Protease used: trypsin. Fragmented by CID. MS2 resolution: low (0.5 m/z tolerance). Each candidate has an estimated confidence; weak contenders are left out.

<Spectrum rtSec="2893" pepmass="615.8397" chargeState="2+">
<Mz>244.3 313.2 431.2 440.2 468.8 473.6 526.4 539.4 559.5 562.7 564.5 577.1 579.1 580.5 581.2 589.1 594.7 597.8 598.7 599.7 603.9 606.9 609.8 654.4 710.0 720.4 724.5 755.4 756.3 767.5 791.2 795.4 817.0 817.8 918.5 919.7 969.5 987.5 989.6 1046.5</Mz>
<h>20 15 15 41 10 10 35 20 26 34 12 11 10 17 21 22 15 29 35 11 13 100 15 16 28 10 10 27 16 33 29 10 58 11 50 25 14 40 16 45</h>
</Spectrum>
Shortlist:
- ALGAYTDVPVPK - 99%
Modified residues: none | Error: -0.6 ppm | Intensity explained: 52% | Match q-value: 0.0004 | Neutral mass: 1229.665 Da
Annotated peaks:
* 244.3 = y2
* 313.2 = b4
* 440.2 = y4
* 539.4 = y5
* 577.1 = b6
* 580.5 = y11^2+
* 606.9 = precursor-H2O^2+
* 654.4 = y6
* 755.4 = y7
* 756.3 = y7 13C
* 791.2 = b8
* 918.5 = y8
* 919.7 = y8 13C
* 969.5 = b10-H2O
* 987.5 = b10
* 989.6 = y9
* 1046.5 = y10